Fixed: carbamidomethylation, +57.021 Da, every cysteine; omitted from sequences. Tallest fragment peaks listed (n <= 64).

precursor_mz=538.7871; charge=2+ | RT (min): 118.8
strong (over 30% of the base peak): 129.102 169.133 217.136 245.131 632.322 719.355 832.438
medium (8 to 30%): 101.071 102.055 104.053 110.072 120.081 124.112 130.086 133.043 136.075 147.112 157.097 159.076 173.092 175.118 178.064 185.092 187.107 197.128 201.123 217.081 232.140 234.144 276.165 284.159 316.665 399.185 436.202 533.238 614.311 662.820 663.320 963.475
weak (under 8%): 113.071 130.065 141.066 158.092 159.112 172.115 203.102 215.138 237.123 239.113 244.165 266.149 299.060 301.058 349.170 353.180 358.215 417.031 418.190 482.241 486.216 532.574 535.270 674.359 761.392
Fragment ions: y1+ 147.112, y2+ 234.144, y3+ 349.170, y4+ 436.202, y5+ 535.270, y6+ 632.322, y6++ 316.665, y7+ 719.355, y8+ 832.438, y9+ 963.475, y9++ 482.241, b2+ 245.131, b3+ 358.215, y1-H2O+ 129.102, y1-NH3+ 130.086, y4-H2O+ 418.190, y6-H2O+ 614.311, a2+ 217.136, internal-SP-CO 157.097, internal-VS-CO 159.112, internal-PV-CO 169.133, internal-SP 185.092, internal-VS 187.107, internal-PV 197.128, internal-IS 201.123, internal-SPV-H2O 266.149, internal-SPV 284.159, internal-PVSD 399.185, internal-PVSDS 486.216, imm M 104.053
Peptide candidates: {"IMISPVSDSK": "99%"}
PTMs: none | Formula: C46H81N11O16S | Precursor mass error: +1.2 ppm | Explained intensity: 70% | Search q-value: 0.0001 | Order taken from the database: none

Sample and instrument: The biological material was derived from Brugia malayi. Proteolysis: trypsin. Spectrometer: Q Exactive.